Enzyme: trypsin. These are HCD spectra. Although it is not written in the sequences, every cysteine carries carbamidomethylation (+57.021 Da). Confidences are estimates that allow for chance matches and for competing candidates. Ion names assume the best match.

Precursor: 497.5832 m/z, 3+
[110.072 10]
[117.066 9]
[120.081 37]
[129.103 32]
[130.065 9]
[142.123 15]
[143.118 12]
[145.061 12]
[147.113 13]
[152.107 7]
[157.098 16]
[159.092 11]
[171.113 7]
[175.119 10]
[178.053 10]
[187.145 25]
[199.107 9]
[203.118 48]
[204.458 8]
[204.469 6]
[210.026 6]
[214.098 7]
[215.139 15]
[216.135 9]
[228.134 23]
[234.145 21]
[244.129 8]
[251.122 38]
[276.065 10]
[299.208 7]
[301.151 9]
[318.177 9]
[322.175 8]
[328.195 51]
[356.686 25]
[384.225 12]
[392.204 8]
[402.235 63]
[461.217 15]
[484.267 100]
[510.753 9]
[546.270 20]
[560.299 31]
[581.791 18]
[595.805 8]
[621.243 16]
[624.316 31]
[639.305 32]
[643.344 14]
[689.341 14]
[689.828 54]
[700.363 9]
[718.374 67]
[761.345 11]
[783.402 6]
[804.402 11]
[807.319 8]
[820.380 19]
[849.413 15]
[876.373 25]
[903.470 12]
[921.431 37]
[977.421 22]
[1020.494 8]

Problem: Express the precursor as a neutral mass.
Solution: Multiplying (m/z − 1.00728) by 3 gives a neutral mass of 1489.728 Da.

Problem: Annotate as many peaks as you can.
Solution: a2 (117.07), y1-18 (129.10), b2 (145.06), y1 (147.11), a3 (216.14), int. GVA (228.13), b3 (244.13), b4 (301.15), y7^2 (461.22), y8^2 (510.75), y9^2 (546.27), y4 (560.30), y10^2 (595.81), y11^2 (624.32), y5 (689.34), y6 (820.38), y7 (921.43), y8 (1020.49)

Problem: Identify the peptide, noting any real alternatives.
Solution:
* SGVGVAVTMEPCRK (0.90)

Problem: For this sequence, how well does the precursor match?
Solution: Computed m/z 497.5866, giving -6.9 ppm error.